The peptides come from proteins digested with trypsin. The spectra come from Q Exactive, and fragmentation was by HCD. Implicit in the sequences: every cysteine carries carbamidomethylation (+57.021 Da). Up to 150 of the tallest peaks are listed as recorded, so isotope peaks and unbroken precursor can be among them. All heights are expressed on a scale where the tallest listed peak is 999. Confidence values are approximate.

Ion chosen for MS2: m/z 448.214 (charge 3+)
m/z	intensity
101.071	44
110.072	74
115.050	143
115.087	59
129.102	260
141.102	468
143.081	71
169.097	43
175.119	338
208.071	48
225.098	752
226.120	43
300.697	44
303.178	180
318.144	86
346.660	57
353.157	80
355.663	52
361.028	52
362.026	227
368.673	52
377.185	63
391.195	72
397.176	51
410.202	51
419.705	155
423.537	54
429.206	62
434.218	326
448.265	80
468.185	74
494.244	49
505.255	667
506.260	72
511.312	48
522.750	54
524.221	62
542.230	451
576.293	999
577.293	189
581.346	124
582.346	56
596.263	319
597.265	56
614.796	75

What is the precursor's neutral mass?
1341.620 Da = 3 × (m/z − 1.00728).

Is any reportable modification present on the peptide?
Yes, the peptide has a diglycine remnant of ubiquitin on K6.

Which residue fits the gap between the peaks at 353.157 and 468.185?
Observed difference: 115.028. Matching residue: aspartate (D). Residue mass: 115.027.

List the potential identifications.
SHQDGK[+114.0429]AAMQR [almost certain, 99%]

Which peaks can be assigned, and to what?
y5: 576.293
b2: 225.098
y4: 505.255
y1: 175.119
y3: 434.218
y5 isotope: 577.293
y2: 303.178
b3: 353.157
b4: 468.185
immonium H: 110.072
y4 isotope: 506.260
internal AA: 143.081
internal AA-CO: 115.087
immonium Q: 101.071

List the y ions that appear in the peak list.
y1, y2, y3, y4 and y5.

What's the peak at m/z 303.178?
Ion: y2. m/z: 303.178. Corresponds to the last 2 residues (QR), charge 1+.

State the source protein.
S-adenosyl-L-methionine-dependent tRNA 4-demethylwyosine synthase TYW1 (Tyw1, Q8BJM7), residues 321 to 331.

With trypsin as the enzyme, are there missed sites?
No missed sites.